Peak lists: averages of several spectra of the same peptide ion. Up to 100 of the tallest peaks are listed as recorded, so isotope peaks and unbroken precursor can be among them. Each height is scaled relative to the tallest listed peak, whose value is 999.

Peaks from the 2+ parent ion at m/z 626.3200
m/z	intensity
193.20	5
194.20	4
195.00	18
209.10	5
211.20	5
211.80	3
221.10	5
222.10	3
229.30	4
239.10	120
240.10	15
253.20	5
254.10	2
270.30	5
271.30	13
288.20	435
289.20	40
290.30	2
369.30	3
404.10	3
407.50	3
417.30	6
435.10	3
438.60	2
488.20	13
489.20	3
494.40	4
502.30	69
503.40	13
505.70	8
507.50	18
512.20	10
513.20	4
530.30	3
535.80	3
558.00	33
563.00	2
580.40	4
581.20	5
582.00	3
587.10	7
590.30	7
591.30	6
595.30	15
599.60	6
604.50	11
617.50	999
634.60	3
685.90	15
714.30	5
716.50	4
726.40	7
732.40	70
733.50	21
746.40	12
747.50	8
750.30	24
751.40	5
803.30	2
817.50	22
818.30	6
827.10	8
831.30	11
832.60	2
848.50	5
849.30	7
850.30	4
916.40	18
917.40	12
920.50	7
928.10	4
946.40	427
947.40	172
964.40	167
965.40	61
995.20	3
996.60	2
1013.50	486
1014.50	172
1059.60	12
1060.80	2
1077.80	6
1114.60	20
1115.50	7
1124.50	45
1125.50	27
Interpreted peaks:
288.20 y2
502.30 y4
817.50 y7
1013.50 y9
1114.60 y10
558.00 y10++
239.10 b2
750.30 b7
964.40 b9
732.40 b7-H2O
946.40 b9-H2O
617.50 p-H2O++
503.40 y4 isotope
733.50 b7-H2O isotope
751.40 b7 isotope
947.40 b9-H2O isotope
965.40 b9 isotope
1014.50 y9 isotope
1115.50 y10 isotope
Possible sequences:
* HTPVAEDVDLR: very strong
Molecular formula: C53H86N16O19
Explained intensity: 86%
Bonds covered: 5 of 10
Organism: Schizosaccharomyces pombe

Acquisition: The sample derives from Schizosaccharomyces pombe. Ions fragmented via CID. Expect fragment mass errors of up to 0.5 m/z.